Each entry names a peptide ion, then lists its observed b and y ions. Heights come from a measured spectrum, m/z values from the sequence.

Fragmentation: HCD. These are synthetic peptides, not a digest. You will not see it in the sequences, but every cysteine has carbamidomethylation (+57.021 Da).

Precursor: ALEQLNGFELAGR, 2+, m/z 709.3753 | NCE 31
1) 175.119 (107) y1
2) 185.128 (38) b2
3) 232.140 (31) y2
4) 303.178 (13) y3
5) 314.171 (26) b3
6) 375.201 (8) y7^2
7) 416.262 (24) y4
8) 432.222 (1) y8^2
9) 442.230 (22) b4
10) 545.304 (21) y5
11) 555.314 (5) b5
12) 617.315 (2) y11^2
13) 669.357 (2) b6
14) 673.857 (1) y12^2
15) 749.394 (22) y7
16) 863.437 (1) y8
17) 873.446 (999) b8
18) 976.521 (4) y9
19) 1002.489 (11) b9
20) 1233.622 (1) y11

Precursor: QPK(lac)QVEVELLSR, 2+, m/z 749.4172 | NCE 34
1) 175.119 (999) y1
2) 226.119 (98) b2
3) 262.151 (139) y2
4) 375.235 (103) y3
5) 426.235 (268) b3
6) 441.240 (52) b7^2
7) 488.319 (177) y4
8) 617.362 (160) y5
9) 685.388 (117) y11^2
10) 716.430 (298) y6
11) 845.473 (796) y7
12) 944.541 (504) y8
13) 1072.600 (339) y9
14) 1272.716 (493) y10

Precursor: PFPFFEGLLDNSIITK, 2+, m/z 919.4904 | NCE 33
1) 147.113 (98) y1
2) 245.128 (999) b2
3) 248.160 (306) y2
4) 342.181 (64) b3
5) 361.245 (225) y3
6) 474.329 (67) y4
7) 489.250 (57) b4
8) 561.361 (77) y5
9) 636.318 (31) b5
10) 675.404 (200) y6
11) 748.903 (7) y13^2
12) 765.361 (25) b6
13) 790.430 (212) y7
14) 797.430 (102) y14^2
15) 822.382 (24) b7
16) 870.964 (18) y15^2
17) 903.515 (242) y8
18) 935.466 (27) b8
19) 1016.599 (92) y9
20) 1048.550 (15) b9
21) 1073.620 (413) y10
22) 1163.577 (12) b10
23) 1202.663 (264) y11
24) 1349.731 (312) y12
25) 1364.652 (25) b12
26) 1496.800 (122) y13
27) 1593.852 (141) y14
28) 1740.921 (7) y15

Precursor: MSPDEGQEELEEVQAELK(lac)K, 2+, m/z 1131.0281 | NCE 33
1) 147.113 (188) y1
2) 219.080 (146) b2
3) 347.229 (999) y2
4) 460.313 (686) y3
5) 560.202 (69) b5
6) 589.356 (453) y4
7) 660.393 (619) y5
8) 788.451 (534) y6
9) 874.325 (85) b8
10) 887.520 (529) y7
11) 1016.562 (499) y8
12) 1021.992 (336) y17^2
13) 1116.451 (88) b10
14) 1145.605 (707) y9
15) 1258.689 (591) y10
16) 1387.731 (525) y11
17) 1516.774 (460) y12
18) 1701.854 (257) y14

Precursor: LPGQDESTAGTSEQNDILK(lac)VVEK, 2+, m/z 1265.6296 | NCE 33
1) 147.113 (426) y1
2) 211.144 (179) b2
3) 276.155 (584) y2
4) 375.224 (979) y3
5) 396.224 (172) b4
6) 474.292 (882) y4
7) 511.251 (262) b5
8) 640.294 (263) b6
9) 674.408 (999) y5
10) 727.326 (211) b7
11) 787.492 (544) y6
12) 899.411 (482) b9
13) 900.576 (261) y7
14) 1015.603 (227) y8
15) 1057.480 (160) b11
16) 1129.646 (209) y9
17) 1473.780 (338) y12
18) 1630.683 (368) b16
19) 1631.849 (513) y14
20) 1702.886 (371) y15
21) 1856.851 (228) b18

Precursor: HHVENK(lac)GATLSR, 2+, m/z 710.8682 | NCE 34
1) 175.119 (87) y1
2) 262.151 (28) y2
3) 275.125 (549) b2
4) 374.194 (68) b3
5) 375.235 (22) y3
6) 473.230 (8) b8^2
7) 476.283 (30) y4
8) 503.236 (25) b4
9) 547.320 (21) y5
10) 573.809 (8) y10^2
11) 604.341 (120) y6
12) 617.279 (23) b5
13) 642.339 (599) y11^2
14) 804.457 (55) y7
15) 817.395 (30) b6
16) 918.500 (191) y8
17) 945.454 (15) b8
18) 1046.501 (12) b9
19) 1047.543 (597) y9
20) 1146.611 (999) y10
21) 1159.585 (10) b10
22) 1246.617 (8) b11
23) 1283.670 (174) y11

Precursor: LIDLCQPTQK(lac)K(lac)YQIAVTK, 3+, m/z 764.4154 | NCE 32
1) 147.113 (999) y1
2) 174.118 (38) y3^2
3) 227.175 (520) b2
4) 248.160 (763) y2
5) 342.202 (704) b3
6) 347.229 (477) y3
7) 418.266 (432) y4
8) 455.286 (266) b4
9) 511.798 (68) y8^2
10) 531.350 (306) y5
11) 659.409 (145) y6
12) 675.885 (79) y10^2
13) 774.935 (434) y12^2
14) 816.919 (12) b12^2
15) 822.472 (751) y7
16) 838.965 (30) y13^2
17) 840.428 (101) b7
18) 880.948 (83) b13^2
19) 973.009 (58) b15^2
20) 1022.588 (495) y8
21) 1033.035 (76) y16^2
22) 1069.535 (32) b9
23) 1073.067 (9) b17^2
24) 1222.704 (233) y9
25) 1350.763 (60) y10
26) 1451.810 (28) y11
27) 1548.863 (47) y12
28) 1632.830 (18) b12